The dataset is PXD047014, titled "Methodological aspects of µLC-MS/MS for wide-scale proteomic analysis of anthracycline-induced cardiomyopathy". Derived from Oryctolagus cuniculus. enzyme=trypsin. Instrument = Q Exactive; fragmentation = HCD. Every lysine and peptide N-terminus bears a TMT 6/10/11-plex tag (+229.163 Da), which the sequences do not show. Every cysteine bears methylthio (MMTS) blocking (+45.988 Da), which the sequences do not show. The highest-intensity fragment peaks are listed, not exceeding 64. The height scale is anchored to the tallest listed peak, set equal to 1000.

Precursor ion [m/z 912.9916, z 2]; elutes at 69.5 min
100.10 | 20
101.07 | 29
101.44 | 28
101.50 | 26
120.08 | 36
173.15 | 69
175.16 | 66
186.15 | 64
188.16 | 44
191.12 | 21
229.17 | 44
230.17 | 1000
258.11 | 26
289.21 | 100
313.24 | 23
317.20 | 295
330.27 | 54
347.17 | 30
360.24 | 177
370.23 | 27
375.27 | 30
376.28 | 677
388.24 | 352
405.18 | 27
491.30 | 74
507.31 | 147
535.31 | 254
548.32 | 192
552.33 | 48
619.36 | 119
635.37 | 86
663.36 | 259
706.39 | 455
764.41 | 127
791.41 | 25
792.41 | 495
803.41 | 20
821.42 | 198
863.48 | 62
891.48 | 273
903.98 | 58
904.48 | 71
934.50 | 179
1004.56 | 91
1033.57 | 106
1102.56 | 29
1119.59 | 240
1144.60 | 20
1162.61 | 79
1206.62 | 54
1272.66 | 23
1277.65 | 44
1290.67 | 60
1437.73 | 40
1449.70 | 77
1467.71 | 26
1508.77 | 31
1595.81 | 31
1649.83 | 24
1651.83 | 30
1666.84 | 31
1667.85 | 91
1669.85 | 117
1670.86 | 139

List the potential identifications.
{"SAFQEVLDSAGDK": 0.99}

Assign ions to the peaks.
- 101.07: Imm-Q
- 120.08: Imm-F
- 230.17: intact tag
- 258.11: internal QE
- 289.21: a(1)
- 317.20: b(1)
- 347.17: internal AFQ
- 360.24: a(2)
- 370.23: b(2)-H2O
- 376.28: y(1)
- 388.24: b(2)
- 405.18: internal FQE
- 491.30: y(2)
- 507.31: a(3)
- 535.31: b(3)
- 548.32: y(3)
- 619.36: y(4)
- 635.37: a(4)
- 663.36: b(4)
- 706.39: y(5)
- 764.41: a(5)
- 792.41: b(5)
- 803.41: y(6)-H2O
- 821.42: y(6)
- 863.48: a(6)
- 891.48: b(6)
- 903.98: parent-H2O^2
- 904.48: parent-NH3^2
- 934.50: y(7)
- 1004.56: b(7)
- 1033.57: y(8)
- 1102.56: b(8)-NH3
- 1119.59: b(8)
- 1144.60: y(9)-H2O
- 1162.61: y(9)
- 1206.62: b(9)
- 1272.66: y(10)-H2O
- 1277.65: b(10)
- 1290.67: y(10)
- 1437.73: y(11)
- 1449.70: b(12)
- 1508.77: y(12)

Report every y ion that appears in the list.
y1, y2, y3, y4, y5, y6, y7, y8, y9, y10, y11 and y12.

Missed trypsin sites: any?
No.